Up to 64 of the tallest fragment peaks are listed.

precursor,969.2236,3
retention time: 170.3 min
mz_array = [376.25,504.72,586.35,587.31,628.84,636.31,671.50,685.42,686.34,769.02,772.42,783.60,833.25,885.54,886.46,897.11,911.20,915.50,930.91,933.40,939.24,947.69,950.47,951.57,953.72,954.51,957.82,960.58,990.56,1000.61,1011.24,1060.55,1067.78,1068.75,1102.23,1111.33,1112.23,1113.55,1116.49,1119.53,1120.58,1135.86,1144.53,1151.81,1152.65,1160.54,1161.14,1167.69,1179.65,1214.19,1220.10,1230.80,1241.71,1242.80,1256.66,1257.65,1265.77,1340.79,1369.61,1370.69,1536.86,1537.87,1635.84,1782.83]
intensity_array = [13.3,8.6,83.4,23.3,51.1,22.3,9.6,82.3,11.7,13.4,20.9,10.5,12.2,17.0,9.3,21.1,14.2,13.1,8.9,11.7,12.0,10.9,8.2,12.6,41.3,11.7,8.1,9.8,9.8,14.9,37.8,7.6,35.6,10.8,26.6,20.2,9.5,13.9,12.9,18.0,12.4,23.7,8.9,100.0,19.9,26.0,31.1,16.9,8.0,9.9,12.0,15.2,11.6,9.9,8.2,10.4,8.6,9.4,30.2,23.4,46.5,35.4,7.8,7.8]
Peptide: [+229.1629]-YQDTPGVEHIPVVQIDLSVPLK[+229.1629] (prob. 0.99)
Modified residues: a TMT 6/10/11-plex tag on the N-terminus and a TMT 6/10/11-plex tag on K22
Precursor mass error: +4.2 ppm
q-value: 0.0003
Taxon: Homo sapiens
Measured neutral mass: 2904.649 Da
Order not fixed by the main ion series: Y1-D3, T4-V7, P11-V12, P20-L21
Fragment assignments: 376.25 (y1); 586.35 (y3); 685.42 (y4); 772.42 (y5); 885.54 (y6); 1000.61 (y7); 1113.55 (y8); 1241.71 (y9); 1340.79 (y10); 1536.86 (y12); 769.02 (y12^2); 1135.86 (y19^2); 636.31 (b3); 990.56 (b7); 1119.53 (b8); 628.84 (b9^2); 1369.61 (b10); 783.60 (b12^2); 897.11 (b14^2); 953.72 (b15^2); 1011.24 (b16^2); 1067.78 (b17^2); 1111.33 (b18^2); 1160.54 (b19^2); 1265.77 (b21^2); 1102.23 (b18-H2O^2); 1151.81 (b19-H2O^2); 1256.66 (b9 or b21-H2O^2); 587.31 (y3 iso1); 686.34 (y4 iso1); 886.46 (y6 iso1); 1120.58 (b8 iso1); 1242.80 (y9 iso1); 1370.69 (b10 iso1); 1537.87 (y12 iso1)

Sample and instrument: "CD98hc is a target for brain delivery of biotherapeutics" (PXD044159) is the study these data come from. The sample was obtained from Homo sapiens. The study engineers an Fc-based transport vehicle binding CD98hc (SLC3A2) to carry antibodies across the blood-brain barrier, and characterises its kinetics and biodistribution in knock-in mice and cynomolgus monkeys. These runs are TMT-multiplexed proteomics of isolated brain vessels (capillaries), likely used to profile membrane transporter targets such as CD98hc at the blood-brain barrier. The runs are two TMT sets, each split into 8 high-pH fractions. Proteolytic enzyme: trypsin. Data were collected with CID fragmentation on Orbitrap Fusion. Fragment m/z values are accurate only to about 0.5.